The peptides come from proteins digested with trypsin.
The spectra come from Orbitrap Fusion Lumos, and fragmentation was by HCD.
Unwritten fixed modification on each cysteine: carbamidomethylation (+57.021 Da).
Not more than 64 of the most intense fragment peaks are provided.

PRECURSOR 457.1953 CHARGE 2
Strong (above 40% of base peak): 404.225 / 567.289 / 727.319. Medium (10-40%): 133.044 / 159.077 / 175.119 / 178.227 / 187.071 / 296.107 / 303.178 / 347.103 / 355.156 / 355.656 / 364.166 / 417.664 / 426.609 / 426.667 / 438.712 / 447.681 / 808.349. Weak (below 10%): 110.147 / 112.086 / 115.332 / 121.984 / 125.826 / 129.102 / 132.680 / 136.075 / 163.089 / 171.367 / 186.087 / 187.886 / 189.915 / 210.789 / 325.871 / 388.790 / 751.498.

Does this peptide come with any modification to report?
No, none to report.

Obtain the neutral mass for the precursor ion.
Evaluating 2 × (m/z − 1.00728) gives 912.376 Da.

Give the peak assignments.
- 175.12: y1
- 303.18: y3
- 404.23: y4
- 567.29: y5
- 727.32: y6
- 364.17: y6 2+
- 187.07: b2
- 347.10: b3
- 355.16: y6-H2O 2+
- 159.08: a2
- 112.09: Imm-R-NH3
- 133.04: Imm-C(cam)
- 136.08: Imm-Y

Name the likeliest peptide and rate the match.
* DACYTGAR, 0.98